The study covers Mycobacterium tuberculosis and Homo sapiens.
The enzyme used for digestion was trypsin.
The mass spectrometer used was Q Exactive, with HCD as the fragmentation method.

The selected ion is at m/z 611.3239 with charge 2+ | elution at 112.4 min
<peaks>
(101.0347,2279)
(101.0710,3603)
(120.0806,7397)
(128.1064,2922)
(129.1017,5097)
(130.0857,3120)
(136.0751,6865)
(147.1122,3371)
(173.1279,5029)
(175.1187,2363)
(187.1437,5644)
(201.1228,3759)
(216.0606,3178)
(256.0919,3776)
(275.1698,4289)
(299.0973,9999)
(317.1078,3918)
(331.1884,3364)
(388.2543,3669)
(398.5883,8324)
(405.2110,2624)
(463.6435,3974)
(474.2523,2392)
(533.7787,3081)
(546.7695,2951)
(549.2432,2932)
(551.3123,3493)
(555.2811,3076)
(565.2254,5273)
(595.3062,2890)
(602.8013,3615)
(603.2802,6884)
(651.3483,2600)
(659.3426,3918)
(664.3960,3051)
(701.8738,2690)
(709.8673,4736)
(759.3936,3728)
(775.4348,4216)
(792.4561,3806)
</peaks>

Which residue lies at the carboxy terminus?
Lysine (K).

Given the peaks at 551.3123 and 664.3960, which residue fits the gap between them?
It works out to 113.0837, which fits leucine or isoleucine (L/I) (residue mass 113.0841).

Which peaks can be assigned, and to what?
101.0347: b1
101.0710: imm Q
129.1017: y1-H2O
130.0857: y1-NH3
136.0751: imm Y
147.1122: y1
201.1228: y2-NH3
216.0606: b2
275.1698: y3
299.0973: b3-H2O
317.1078: b3
388.2543: y4
405.2110: int(QLY)
551.3123: y5
664.3960: y6
775.4348: y7-NH3
792.4561: y7

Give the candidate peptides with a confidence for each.
(carb)-GDTIQLYLGAK, probability 85%